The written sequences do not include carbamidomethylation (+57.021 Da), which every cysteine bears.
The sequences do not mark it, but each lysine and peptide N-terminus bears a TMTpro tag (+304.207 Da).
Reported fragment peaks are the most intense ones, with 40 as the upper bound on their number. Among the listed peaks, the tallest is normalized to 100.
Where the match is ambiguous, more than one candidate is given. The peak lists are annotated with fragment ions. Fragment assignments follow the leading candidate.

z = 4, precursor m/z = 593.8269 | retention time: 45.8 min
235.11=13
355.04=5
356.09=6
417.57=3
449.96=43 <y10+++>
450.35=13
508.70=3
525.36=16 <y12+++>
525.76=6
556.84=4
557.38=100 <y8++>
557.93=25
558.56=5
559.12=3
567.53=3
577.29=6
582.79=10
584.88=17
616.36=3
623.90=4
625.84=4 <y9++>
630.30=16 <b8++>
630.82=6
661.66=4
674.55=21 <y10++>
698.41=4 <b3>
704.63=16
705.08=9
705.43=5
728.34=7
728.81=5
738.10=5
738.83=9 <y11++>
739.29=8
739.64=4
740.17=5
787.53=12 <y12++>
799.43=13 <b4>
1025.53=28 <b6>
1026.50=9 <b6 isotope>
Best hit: EYTTPEPHPSGARPPK
ID confidence: 0.90
Mods: only the fixed ones
Molecular formula: C94[13C]14H168N24[15N]4O31
Calculated monoisotopic mass: 2371.2781 Da
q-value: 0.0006
Source protein: Isoprenyl transferase (KY5_2614c, A0A291Q7P7)
Neutral mass: 2371.278 Da
Order taken from the database: E1-T3, P9-K16

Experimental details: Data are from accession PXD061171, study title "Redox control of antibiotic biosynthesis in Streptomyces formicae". The biological material was derived from Streptomyces formicae. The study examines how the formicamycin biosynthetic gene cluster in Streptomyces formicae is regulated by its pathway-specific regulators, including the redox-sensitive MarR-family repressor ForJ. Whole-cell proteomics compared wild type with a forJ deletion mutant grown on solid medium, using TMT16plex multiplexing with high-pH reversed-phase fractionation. Recorded for this sample: material: whole-cell biomass; medium: SFM agar; time: 5 days growth. Digestion enzyme: trypsin. MS2 spectra: CID, acquired on Orbitrap Eclipse. Fragment tolerance: 0.5 m/z.